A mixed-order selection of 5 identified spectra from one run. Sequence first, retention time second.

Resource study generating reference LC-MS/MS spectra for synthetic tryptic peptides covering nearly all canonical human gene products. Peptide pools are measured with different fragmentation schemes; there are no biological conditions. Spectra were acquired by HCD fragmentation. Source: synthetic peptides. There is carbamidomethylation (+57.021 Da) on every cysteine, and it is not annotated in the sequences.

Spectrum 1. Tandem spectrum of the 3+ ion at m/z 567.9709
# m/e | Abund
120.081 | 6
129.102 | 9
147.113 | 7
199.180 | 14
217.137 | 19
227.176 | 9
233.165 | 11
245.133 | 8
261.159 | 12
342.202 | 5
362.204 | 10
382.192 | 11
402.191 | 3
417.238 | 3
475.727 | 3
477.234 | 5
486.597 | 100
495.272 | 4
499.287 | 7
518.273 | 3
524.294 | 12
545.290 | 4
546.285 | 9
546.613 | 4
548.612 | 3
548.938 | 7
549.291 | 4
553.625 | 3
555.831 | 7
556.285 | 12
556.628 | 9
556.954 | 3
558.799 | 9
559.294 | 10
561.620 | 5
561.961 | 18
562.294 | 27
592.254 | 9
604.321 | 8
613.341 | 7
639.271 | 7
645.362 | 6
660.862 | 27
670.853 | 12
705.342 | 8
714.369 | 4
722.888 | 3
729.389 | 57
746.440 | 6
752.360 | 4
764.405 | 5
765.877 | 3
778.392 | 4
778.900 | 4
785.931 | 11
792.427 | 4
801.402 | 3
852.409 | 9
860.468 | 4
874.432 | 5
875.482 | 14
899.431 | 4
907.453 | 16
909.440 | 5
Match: MLHLKVQFLDDSQK
Confidence: near certain, 99%
Fragment matches: 120.081 imm F, 129.102 y1-18, 147.113 y1, 217.137 a2, 233.165 int. FL-28, 245.133 b2, 261.159 int. FL, 362.204 y3, 382.192 b3, 417.238 b7-17(2+), 477.234 y4, 486.597 y12(3+), 495.272 b4, 499.287 b8(2+), 524.294 y13(3+), 555.831 b9(2+), 561.961 parent-18(3+), 562.294 parent-17(3+), 592.254 y5, 604.321 y10(2+), 613.341 b10(2+), 660.862 y11(2+), 670.853 b11(2+), 705.342 y6, 714.369 b12(2+), 729.389 y12(2+), 778.392 b13(2+), 778.900 b13(2+) isotope, 785.931 y13(2+), 852.409 y7
Recorded at 37.8 min

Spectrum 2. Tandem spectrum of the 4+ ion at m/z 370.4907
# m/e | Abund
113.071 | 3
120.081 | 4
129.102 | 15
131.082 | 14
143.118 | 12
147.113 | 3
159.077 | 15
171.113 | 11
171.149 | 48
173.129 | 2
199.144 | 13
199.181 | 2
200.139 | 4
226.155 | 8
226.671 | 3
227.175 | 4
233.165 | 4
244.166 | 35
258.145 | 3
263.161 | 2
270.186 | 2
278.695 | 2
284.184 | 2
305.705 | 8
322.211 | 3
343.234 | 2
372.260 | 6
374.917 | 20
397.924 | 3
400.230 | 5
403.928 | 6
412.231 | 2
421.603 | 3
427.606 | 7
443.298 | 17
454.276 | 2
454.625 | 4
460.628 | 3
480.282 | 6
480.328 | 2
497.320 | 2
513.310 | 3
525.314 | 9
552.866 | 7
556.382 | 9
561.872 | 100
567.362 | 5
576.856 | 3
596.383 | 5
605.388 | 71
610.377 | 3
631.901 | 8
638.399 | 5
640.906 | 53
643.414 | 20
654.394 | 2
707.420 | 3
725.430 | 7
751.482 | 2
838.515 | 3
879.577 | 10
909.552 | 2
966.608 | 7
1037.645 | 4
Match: VVASPRIISLAKPK
Confidence: near certain, 99%
Fragment matches: 129.102 y1-18, 131.082 int. AS-28, 143.118 int. VA-28, 147.113 y1, 159.077 int. AS, 171.113 int. VA, 171.149 a2, 199.144 b2, 199.181 int. II-28, 200.139 int. AK, 226.155 y2-18, 227.175 int. II, 244.166 y2, 258.145 int. VAS, 278.695 y5(2+), 322.211 y6(2+), 372.260 y3, 374.917 y10(3+), 403.928 y11(3+), 412.231 int. ASPR, 427.606 y12(3+), 443.298 y4, 454.276 int. SPRI, 460.628 y13(3+), 480.328 int. PRII, 552.866 y10-18(2+), 556.382 y5, 561.872 y10(2+), 567.362 int. PRIIS, 596.383 y11-18(2+), 605.388 y11(2+), 631.901 y12-18(2+), 640.906 y12(2+), 643.414 y6
Recorded at 29.4 min

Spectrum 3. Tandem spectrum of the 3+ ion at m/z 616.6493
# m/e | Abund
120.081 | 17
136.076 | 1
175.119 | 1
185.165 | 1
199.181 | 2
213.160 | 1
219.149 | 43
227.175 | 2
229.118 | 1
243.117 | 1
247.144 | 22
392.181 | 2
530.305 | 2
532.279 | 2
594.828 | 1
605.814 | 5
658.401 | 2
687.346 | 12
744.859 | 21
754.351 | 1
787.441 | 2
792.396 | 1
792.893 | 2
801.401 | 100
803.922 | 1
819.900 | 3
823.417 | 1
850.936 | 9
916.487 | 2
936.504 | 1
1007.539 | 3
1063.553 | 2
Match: FVLDYFFEEKQNLR
Confidence: near certain, 99%
Fragment matches: 120.081 imm F, 136.076 imm Y, 175.119 y1, 185.165 int. VL-28, 213.160 int. VL, 219.149 a2, 229.118 int. LD, 247.144 b2, 392.181 int. LDY, 530.305 y4, 532.279 y8(2+), 605.814 y9(2+), 658.401 y5, 687.346 y10(2+), 744.859 y11(2+), 787.441 y6, 792.396 y12-18(2+), 792.893 y12-17(2+), 801.401 y12(2+), 850.936 y13(2+), 916.487 y7, 1063.553 y8
Recorded at 49.9 min

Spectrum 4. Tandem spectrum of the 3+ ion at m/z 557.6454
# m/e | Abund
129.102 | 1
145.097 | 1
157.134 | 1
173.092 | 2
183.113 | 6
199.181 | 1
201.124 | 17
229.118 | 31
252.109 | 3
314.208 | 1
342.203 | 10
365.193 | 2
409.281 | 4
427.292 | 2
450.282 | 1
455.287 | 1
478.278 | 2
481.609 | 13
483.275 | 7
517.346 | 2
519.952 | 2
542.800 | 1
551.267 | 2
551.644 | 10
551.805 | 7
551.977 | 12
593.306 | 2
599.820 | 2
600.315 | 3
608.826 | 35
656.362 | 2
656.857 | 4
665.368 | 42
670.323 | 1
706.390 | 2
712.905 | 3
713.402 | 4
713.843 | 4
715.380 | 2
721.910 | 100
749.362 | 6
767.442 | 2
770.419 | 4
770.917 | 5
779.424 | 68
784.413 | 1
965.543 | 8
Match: LDLINHPTSYIRTK
Confidence: near certain, 99%
Fragment matches: 129.102 y1-18, 201.124 a2, 229.118 b2, 252.109 int. NH, 314.208 a3, 342.203 b3, 365.193 int. INH, 427.292 a4, 455.287 b4, 478.278 int. LINH, 481.609 y12(3+), 483.275 y8(2+), 517.346 y4, 519.952 y13(3+), 542.800 y9-18(2+), 551.644 parent-18(3+), 551.805 y9(2+), 551.977 parent-18(3+) isotope, 599.820 y10-18(2+), 600.315 y10-17(2+), 608.826 y10(2+), 656.362 y11-18(2+), 656.857 y11-17(2+), 665.368 y11(2+), 706.390 b6, 712.905 y12-18(2+), 713.402 y12-17(2+), 721.910 y12(2+), 767.442 y6, 770.419 y13-18(2+), 770.917 y13-17(2+), 779.424 y13(2+), 965.543 y8
Recorded at 31.8 min

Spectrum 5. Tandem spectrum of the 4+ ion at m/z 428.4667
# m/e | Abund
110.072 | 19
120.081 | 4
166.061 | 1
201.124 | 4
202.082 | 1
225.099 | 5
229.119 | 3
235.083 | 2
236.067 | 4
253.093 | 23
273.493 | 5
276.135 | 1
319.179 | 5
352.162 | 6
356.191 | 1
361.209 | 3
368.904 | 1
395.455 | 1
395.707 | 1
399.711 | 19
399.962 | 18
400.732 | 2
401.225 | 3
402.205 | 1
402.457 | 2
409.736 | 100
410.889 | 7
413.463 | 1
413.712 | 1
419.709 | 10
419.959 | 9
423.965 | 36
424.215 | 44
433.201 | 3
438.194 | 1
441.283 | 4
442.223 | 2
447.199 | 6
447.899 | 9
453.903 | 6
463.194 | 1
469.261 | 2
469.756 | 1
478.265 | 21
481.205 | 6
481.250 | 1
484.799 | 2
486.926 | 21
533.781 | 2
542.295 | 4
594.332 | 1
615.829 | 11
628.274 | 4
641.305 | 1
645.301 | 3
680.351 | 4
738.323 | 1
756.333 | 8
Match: DHVEFQHPSFVRGR
Confidence: near certain, 99%
Fragment matches: 110.072 imm H, 120.081 imm F, 201.124 int. VE-28, 225.099 a2, 229.119 int. VE, 235.083 b2-18, 253.093 b2, 273.493 y7(3+), 276.135 int. FQ, 319.179 y8(3+), 352.162 b3, 361.209 y6(2+), 399.711 y13(4+), 399.962 y13(4+) isotope, 400.732 y7-18(2+), 401.225 y7-17(2+), 409.736 y7(2+), 410.889 y10(3+), 423.965 parent-18(4+), 424.215 parent-17(4+), 438.194 b7-18(2+), 447.199 b7(2+), 453.903 y11(3+), 463.194 b4-18, 469.261 y8-18(2+), 469.756 y8-17(2+), 478.265 y8(2+), 481.205 b4, 486.926 y12(3+), 533.781 y9-17(2+), 542.295 y9(2+), 615.829 y10(2+), 628.274 b5, 680.351 y11(2+), 738.323 b6-18, 756.333 b6
Recorded at 24.3 min